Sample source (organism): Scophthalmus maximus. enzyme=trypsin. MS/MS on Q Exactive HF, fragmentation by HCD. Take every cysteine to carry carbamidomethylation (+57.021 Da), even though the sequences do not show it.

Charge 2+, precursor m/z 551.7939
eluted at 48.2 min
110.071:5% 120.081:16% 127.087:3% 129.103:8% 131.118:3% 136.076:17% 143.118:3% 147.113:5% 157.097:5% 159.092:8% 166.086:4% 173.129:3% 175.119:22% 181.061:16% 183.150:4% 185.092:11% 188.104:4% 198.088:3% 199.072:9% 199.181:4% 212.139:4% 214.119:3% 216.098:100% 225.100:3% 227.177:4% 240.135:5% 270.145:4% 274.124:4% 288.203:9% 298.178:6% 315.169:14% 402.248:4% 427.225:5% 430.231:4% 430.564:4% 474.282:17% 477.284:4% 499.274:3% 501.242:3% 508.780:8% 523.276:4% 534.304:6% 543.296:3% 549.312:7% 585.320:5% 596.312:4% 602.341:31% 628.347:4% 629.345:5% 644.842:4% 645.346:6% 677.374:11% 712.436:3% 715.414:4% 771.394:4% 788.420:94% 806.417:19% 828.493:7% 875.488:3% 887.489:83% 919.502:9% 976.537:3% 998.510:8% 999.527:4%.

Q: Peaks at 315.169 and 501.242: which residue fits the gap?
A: It works out to 186.073, which fits tryptophan (W) (residue mass 186.079).

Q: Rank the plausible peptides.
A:
1. SQVWQWIR (99%)

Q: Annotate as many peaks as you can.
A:
mz,ion
175.119,y1
288.203,y2
474.282,y3
602.341,y4
788.420,y5
887.489,y6
216.098,b2
315.169,b3
501.242,b4
585.320,y4-17
771.394,y5-17
198.088,b2-18
199.072,b2-17
188.104,a2
159.092,immonium W

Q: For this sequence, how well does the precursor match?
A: Against the calculated m/z of 551.7933, the error is +1.2 ppm.

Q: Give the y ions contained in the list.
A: y1, y2, y3, y4, y5 and y6.